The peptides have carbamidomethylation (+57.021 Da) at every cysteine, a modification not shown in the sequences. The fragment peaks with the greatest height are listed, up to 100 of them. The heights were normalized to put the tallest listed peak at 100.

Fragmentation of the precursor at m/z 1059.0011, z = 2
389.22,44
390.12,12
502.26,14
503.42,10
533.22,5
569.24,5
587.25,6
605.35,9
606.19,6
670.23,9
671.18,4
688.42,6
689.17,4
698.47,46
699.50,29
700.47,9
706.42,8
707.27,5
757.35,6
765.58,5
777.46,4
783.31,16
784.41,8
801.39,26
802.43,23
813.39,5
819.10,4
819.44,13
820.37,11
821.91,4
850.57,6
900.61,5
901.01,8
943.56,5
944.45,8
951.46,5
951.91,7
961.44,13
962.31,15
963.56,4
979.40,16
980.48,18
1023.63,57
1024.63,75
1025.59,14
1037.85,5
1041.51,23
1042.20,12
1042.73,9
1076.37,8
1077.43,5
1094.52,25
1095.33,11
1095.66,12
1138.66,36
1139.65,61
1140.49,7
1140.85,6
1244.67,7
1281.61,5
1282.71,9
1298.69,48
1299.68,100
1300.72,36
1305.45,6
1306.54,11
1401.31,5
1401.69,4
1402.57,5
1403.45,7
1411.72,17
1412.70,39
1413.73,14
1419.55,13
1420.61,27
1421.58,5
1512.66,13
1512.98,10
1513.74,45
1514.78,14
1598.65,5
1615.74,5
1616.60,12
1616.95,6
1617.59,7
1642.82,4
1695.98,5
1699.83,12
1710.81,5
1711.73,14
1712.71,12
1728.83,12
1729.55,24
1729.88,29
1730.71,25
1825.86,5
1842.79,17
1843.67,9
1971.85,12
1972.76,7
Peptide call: DTTTGETLCDPNNPVILEK 99%
Calculated monoisotopic mass: 2115.9994 Da
Explained intensity: 35%
Cleavages seen: 10 of 18
Order taken from the database: D1-T3, T4-E6, P11-N12, P14-V15, L17-K19
Ions assigned: 389.22: y3; 502.26: y4; 698.47: y6; 1023.63: y9; 1138.66: y10; 1298.69: y11; 1411.72: y12; 1512.66: y13; 900.61: y16++; 605.35: b6; 819.44: b8; 979.40: b9; 1094.52: b10; 1305.45: b12; 1419.55: b13; 1615.74: b15; 1728.83: b16; 1281.61: y11-NH3; 587.25: b6-H2O; 688.42: b7-H2O; 801.39: b8-H2O; 961.44: b9-H2O; 1076.37: b10-H2O; 1401.69: b13-H2O; 1402.57: b13-NH3; 1598.65: b15-NH3; 1710.81: b16-H2O; 1711.73: b16-NH3; 706.42: b7 or y12++; 390.12: y3 iso1; 1095.33: b10 iso1; 1712.71: b16-NH3 iso1

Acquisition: The specimen is from Prymnesium parvum. Sample conditions: strain: 12B1; material: lyophilized cell pellet; extract: tryptic peptides (urea/SDS lysate). The proteins underwent trypsin digestion. Acquisition: CID on Orbitrap Fusion. MS2 resolution: low (0.5 m/z tolerance).